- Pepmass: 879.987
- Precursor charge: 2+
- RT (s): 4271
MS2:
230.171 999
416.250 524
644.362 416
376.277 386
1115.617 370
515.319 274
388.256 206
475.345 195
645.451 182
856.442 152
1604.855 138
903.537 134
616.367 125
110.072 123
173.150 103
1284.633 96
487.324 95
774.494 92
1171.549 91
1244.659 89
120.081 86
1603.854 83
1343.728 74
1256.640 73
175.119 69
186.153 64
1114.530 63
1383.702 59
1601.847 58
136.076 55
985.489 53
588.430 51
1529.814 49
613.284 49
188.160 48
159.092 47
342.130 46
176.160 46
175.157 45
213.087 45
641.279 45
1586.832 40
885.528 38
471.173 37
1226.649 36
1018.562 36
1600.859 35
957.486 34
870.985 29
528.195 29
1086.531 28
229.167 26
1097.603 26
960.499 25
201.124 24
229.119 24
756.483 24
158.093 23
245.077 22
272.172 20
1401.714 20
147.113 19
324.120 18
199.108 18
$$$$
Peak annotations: 376.277 [y1]; 475.345 [y2]; 588.430 [y3]; 645.451 [y4]; 774.494 [y5]; 903.537 [y6]; 1018.562 [y7]; 1115.617 [y8]; 1244.659 [y9]; 1343.728 [y10]; 416.250 [b1]; 515.319 [b2]; 644.362 [b3]; 856.442 [b5]; 985.489 [b6]; 1114.530 [b7]; 1171.549 [b8]; 1284.633 [b9]; 1383.702 [b10]; 756.483 [y5-H2O]; 885.528 [y6-H2O]; 1097.603 [y8-H2O]; 1226.649 [y9-H2O]; 388.256 [a1]; 487.324 [a2]; 616.367 [a3]; 957.486 [a6]; 1086.531 [a7]; 1256.640 [a9]; 870.985 [precursor-H2O^2]; 201.124 [VE-CO internal]; 213.087 [PD internal]; 229.119 [VE internal]; 245.077 [DE internal]; 324.120 [EPD-H2O internal]; 342.130 [EPD internal]; 471.173 [EPDE internal]; 528.195 [PDEEG internal]; 641.279 [PDEEGL internal]; 159.092 [immonium W]; 230.171 [cleaved tag]
Proposed peptide: [TMT6plex]-WVEPDEEGLVK[TMT6plex]
Chance of being right: 99%
Calculated mass: 1757.9605 Da; Matched intensity: 81%; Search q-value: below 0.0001; Protein: Flap endonuclease 1 (Fen1, Q7K7A9); Residues: 298-308; Species: Drosophila melanogaster; Residues the ladder does not order: none

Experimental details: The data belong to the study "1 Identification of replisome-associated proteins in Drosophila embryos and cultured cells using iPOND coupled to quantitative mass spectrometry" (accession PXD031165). The biological source of the sample is Drosophila melanogaster. The sample: extract: iPOND streptavidin pull-down of EdU-labelled nascent chromatin; multiplexed conditions: EdU pulse and thymidine chase replicates. Protease for the digest: trypsin. Precursors were fragmented using HCD.